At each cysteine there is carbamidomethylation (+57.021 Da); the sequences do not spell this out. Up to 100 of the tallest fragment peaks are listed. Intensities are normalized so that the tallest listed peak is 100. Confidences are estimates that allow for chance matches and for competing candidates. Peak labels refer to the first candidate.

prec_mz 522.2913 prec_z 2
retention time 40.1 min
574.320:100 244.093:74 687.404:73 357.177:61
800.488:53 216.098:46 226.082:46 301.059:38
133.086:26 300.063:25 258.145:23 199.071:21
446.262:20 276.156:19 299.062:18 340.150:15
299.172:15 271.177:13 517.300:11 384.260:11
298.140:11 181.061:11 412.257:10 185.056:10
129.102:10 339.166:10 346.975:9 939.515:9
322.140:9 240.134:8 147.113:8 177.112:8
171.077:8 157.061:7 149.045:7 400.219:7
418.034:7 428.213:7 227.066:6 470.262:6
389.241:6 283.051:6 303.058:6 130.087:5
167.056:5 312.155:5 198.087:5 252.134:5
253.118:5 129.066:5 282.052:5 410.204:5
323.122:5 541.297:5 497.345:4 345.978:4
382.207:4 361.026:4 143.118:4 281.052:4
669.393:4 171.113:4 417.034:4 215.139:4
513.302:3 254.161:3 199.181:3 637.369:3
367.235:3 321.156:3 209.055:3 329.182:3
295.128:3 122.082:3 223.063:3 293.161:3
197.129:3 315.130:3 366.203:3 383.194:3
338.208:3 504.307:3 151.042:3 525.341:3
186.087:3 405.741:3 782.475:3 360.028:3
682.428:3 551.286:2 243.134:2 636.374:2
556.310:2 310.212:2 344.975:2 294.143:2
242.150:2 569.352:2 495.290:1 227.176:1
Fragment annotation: 147.113 (y1), 276.156 (y2), 389.241 (y3), 446.262 (y4), 517.300 (y5), 574.320 (y6), 687.404 (y7), 800.488 (y8), 244.093 (b2), 357.177 (b3), 470.262 (b4), 129.102 (y1-H2O), 130.087 (y1-NH3), 258.145 (y2-H2O), 556.310 (y6-H2O), 669.393 (y7-H2O), 782.475 (y8-H2O), 226.082 (b2-H2O), 227.066 (b2-NH3), 339.166 (b3-H2O), 340.150 (b3-NH3), 216.098 (a2), 329.182 (a3), 129.066 (int(GA)), 143.118 (int(LG-CO)), 171.113 (int(LG)), 186.087 (int(GAG)), 199.181 (int(LL-CO)), 215.139 (int(EL-CO)), 227.176 (int(LL)), 242.150 (int(LGA)), 243.134 (int(EL)), 299.172 (int(LGAG))
Sequence: NELLGAGIEK
Conf.: 99%
PTMs: none
Formula: C45H78N12O16
Error: +2.1 ppm
Share of listed intensity explained: 60%
Protein: Fizzy-related protein homolog (FZR1, Q9UM11)
Residues: 97-106
Organism: Homo sapiens
Observed mass: 1042.568 Da

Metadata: Sample from Homo sapiens. Digestion: trypsin. The peptide ions were fragmented by HCD.